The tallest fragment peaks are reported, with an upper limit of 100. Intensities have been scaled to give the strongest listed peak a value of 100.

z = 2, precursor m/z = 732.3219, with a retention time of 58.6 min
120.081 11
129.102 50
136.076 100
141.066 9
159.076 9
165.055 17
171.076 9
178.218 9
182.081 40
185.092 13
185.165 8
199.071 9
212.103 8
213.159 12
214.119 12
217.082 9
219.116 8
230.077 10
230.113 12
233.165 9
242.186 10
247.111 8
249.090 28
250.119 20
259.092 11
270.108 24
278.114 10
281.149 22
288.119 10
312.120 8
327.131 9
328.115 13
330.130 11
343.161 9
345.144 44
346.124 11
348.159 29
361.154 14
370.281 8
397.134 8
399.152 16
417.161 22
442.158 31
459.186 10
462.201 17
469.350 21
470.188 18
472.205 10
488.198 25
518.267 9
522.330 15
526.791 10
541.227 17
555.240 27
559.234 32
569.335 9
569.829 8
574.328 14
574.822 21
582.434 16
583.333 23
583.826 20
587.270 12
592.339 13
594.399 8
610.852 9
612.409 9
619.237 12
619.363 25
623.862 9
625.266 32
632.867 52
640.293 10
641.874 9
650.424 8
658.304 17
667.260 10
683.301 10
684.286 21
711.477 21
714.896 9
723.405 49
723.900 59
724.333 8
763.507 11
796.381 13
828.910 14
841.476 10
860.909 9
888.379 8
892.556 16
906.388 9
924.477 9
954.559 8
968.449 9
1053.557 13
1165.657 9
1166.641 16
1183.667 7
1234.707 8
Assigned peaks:
182.081 y1
345.144 y2
459.186 y3
159.076 b2
288.119 b3
417.161 b4
488.198 b5
559.234 b6
658.304 b7
906.388 b9
327.131 y2-H2O
442.158 y3-NH3
141.066 b2-H2O
270.108 b3-H2O
399.152 b4-H2O
470.188 b5-H2O
541.227 b6-H2O
640.293 b7-H2O
888.379 b9-H2O
312.120 int EEA-H2O
328.115 int SEE-H2O
330.130 int EEA
346.124 int SEE
348.159 int VTM(+15.99)
361.154 int M(+15.99)VN
462.201 int TM(+15.99)VN
136.076 Y immonium
Candidate: ASEEAAVTM(+15.99)VNYY
Est. probability: 99%
Calculated mass: 1462.6286 Da
Error: +0.4 ppm
Bond coverage: 10 of 12
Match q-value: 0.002
Protein: Polypyrimidine tract-binding protein 3 (PTBP3, O95758)
Residues: 102-114
Organism: Homo sapiens

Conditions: The sample was obtained from Homo sapiens. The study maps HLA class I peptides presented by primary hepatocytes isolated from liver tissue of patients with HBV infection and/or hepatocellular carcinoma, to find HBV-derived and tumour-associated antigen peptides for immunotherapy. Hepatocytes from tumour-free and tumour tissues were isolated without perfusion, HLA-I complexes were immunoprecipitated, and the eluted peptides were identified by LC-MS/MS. Experimental condition: extract: HLA-I bound peptides (immunoprecipitation). These peptides were analyzed without prior protease digestion. Instrument = Orbitrap Fusion Lumos; fragmentation = HCD.